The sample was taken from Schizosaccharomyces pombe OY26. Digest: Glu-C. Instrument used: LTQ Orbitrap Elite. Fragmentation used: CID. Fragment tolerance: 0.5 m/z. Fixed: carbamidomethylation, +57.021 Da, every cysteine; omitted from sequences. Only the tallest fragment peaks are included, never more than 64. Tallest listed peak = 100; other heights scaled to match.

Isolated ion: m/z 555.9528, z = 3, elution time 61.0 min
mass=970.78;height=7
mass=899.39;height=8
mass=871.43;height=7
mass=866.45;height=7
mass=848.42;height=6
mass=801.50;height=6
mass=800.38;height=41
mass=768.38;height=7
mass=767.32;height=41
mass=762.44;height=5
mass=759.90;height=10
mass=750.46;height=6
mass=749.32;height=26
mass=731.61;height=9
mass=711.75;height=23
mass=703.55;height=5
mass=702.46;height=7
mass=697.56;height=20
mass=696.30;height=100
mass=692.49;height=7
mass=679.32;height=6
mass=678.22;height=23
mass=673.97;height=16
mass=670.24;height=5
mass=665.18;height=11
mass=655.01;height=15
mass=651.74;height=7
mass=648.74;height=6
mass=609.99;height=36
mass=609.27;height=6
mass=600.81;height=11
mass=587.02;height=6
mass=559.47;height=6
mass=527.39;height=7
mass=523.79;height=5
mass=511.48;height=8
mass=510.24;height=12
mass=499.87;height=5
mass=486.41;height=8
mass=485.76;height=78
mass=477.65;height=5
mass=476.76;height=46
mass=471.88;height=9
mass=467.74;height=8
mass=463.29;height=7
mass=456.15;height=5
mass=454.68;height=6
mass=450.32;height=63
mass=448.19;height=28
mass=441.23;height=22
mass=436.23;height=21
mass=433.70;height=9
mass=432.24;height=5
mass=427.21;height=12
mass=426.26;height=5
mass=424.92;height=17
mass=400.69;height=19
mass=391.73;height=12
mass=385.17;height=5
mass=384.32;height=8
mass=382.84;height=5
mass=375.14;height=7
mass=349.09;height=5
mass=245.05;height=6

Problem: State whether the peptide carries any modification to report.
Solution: None.

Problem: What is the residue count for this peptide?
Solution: Number of residues: 16.

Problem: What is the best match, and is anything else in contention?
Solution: GTRTTPSVVAFTKDGE (99%)

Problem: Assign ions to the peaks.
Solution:
696.30: y6
485.76: b10++
450.32: b9++
476.76: b10-H2O++
767.32: y7
800.38: b8
609.99: b12++
448.19: y4
749.32: y7-H2O
678.22: y6-H2O
441.23: b9-H2O++
400.69: b8++
424.92: y8-H2O++
673.97: b13++
391.73: b8-H2O++
600.81: b12-H2O++
759.90: b15++
433.70: y8++
731.61: b14++
899.39: b9
866.45: y8
768.38: y7 isotope
801.50: b8 isotope
559.47: b11++
750.46: y7-H2O isotope

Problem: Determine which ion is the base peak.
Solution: The peak at m/z 696.30 is the ion y6, which here means the last 6 residues (FTKDGE), charge 1+.

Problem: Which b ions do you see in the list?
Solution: b8, b9, b10, b11, b12, b13, b14 and b15.